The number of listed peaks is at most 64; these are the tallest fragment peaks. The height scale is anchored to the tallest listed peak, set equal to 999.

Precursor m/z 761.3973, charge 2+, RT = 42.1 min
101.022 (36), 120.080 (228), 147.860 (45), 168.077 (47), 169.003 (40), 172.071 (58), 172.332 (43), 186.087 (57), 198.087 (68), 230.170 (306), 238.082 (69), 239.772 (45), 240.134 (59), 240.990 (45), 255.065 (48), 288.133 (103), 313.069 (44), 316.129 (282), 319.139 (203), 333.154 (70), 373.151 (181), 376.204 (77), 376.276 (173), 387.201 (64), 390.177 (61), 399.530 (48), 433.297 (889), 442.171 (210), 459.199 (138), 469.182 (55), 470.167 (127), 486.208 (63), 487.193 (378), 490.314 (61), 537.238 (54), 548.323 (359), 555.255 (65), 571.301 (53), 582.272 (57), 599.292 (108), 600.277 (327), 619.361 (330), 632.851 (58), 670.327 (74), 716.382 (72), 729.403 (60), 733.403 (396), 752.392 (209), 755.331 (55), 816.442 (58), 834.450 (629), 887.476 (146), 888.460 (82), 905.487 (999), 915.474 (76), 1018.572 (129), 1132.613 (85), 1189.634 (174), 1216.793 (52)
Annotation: immonium F (120.080); b2-H2O (168.077); internal GN (172.071); b2 (186.087); whole tag (230.170); b3-NH3 (316.129); internal FGN (319.139); b3 (333.154); b4-NH3 (373.151); y1 (376.276); b4 (390.177); y2 (433.297); b5-H2O (486.208); b5-NH3 (487.193); y3 (548.323); b6-H2O (599.292); b6-NH3 (600.277); y4 (619.361); b7-H2O (670.327); y5-NH3 (716.382); y5 (733.403); prec-H2O++ (752.392); y6-H2O (816.442); y6 (834.450); y7-H2O (887.476); y7-NH3 (888.460); y7 (905.487); y8 (1018.572); y9 (1132.613); y10 (1189.634)
Putative peptide: QGFGNIATNADGK[TMT6plex]
Match confidence: secure
Elemental formula: C62[13C]4H105N18[15N]O22
Calculated mass: 1520.7786 Da
Error: +0.9 ppm
Intensity explained: 79%
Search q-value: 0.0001
Organism: Felis catus
Measured neutral mass: 1520.780 Da
Stretches of unproven order: Q1-G2

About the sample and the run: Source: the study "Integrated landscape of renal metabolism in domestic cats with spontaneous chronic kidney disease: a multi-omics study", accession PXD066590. Sample origin: Felis catus. The protease here was trypsin. The instrument used was Orbitrap Fusion Lumos.